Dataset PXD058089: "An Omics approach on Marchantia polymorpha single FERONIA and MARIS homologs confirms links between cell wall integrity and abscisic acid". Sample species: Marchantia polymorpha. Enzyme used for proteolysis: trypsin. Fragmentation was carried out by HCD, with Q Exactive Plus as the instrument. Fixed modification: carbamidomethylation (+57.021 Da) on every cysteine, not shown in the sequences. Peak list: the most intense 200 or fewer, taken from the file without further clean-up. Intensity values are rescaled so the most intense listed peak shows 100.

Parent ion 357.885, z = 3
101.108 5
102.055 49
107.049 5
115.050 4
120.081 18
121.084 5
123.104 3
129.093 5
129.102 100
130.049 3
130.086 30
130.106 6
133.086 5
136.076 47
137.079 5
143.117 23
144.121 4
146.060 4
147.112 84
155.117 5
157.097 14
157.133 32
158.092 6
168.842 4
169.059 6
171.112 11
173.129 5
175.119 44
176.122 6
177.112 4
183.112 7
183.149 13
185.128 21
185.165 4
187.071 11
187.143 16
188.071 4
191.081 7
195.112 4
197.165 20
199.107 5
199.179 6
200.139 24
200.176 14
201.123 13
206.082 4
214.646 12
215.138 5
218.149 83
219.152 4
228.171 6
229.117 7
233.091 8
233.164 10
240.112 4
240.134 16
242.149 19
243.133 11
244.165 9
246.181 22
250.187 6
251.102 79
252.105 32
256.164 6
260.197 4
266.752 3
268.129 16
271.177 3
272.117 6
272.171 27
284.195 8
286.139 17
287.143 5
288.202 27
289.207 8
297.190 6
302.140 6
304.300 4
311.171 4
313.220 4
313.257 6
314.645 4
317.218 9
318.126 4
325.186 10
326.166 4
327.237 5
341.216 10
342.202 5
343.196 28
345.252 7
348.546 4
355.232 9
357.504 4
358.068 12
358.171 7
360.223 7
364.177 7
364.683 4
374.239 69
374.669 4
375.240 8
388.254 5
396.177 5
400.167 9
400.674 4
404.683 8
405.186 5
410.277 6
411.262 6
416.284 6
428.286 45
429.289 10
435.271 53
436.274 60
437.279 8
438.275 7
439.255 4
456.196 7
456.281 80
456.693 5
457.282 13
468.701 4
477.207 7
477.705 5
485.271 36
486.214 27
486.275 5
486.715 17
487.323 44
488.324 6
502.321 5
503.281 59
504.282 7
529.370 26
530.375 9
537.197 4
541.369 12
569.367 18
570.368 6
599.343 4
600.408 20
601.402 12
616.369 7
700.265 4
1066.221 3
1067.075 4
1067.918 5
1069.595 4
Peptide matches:
- KVDILEGVAK [99%]
PTMs: none
Formula: C48H86N12O15
Share of listed intensity explained: 42%
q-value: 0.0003
Observed mass: 1070.633 Da
Residues whose order the peaks leave open: K1-V2
Interpreted peaks: 101.108 a1, 102.055 imm(E), 129.102 y1-H2O, 130.086 y1-NH3, 130.106 y1-H2O isotope, 147.112 y1, 200.139 y2-H2O, 200.176 a2, 201.123 y2-NH3, 218.149 y2, 219.152 y2 isotope, 228.171 b2, 268.129 int(EGV-H2O), 286.139 int(EGV), 287.143 int(EGV) isotope, 317.218 y3, 325.186 b3-H2O, 342.202 int(DIL), 343.196 b3, 374.239 y4, 375.240 y4 isotope, 428.286 a4, 429.289 a4 isotope, 438.275 b4-H2O, 439.255 b4-NH3, 456.281 b4, 457.282 b4 isotope, 485.271 y5-H2O, 486.275 y5-H2O isotope, 503.281 y5, 504.282 y5 isotope, 541.369 a5, 569.367 b5, 570.368 b5 isotope, 599.343 y6-NH3, 616.369 y6